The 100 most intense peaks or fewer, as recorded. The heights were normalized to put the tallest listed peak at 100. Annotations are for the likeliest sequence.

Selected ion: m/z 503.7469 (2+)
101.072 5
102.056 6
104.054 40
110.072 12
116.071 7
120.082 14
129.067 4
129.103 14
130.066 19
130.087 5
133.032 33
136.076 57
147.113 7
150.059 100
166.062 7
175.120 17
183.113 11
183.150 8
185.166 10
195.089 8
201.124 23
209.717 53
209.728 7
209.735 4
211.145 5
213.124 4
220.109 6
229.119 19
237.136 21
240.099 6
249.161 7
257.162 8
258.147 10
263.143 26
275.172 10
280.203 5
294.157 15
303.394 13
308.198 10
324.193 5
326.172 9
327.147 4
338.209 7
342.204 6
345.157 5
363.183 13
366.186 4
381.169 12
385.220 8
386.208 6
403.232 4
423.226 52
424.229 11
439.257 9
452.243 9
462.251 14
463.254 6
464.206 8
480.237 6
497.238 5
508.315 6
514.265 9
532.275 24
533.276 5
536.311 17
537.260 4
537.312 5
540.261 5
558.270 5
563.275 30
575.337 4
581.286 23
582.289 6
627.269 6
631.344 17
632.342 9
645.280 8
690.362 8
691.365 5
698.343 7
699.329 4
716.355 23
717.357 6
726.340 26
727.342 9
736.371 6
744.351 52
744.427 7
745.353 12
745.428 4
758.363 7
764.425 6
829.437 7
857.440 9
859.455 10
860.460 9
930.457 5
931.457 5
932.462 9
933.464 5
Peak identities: 150.059 -> y1 +M; 263.143 -> y2 +L; 237.136 -> b2 +VH; 294.157 -> b3 +G; 480.237 -> b4 +W; 581.286 -> b5 +T; 744.351 -> b6 +Y; 857.440 -> b7 +L; 563.275 -> b5-H2O; 726.340 -> b6-H2O; 452.243 -> a4; 716.355 -> a6; 829.437 -> a7; 327.147 -> internal-GWT-H2O; 345.157 -> internal-GWT; 381.169 -> internal-HGW; 104.054 -> imm. M; 110.072 -> imm. H; 136.076 -> imm. Y; 582.289 -> b5 isotope; 717.357 -> a6 isotope; 727.342 -> b6-H2O isotope; 745.353 -> b6 isotope
Possible peptides:
1. VHGWTYLM	99%
Precursor mass error: +5.0 ppm | Intensity explained: 40% | Peptide ends: one end was not made by the enzyme | Order not shown by the fragments: V1-H2

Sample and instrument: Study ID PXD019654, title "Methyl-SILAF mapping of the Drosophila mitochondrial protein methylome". The biological material was derived from Drosophila melanogaster. The peptides result from digestion with trypsin. Fragmentation = HCD.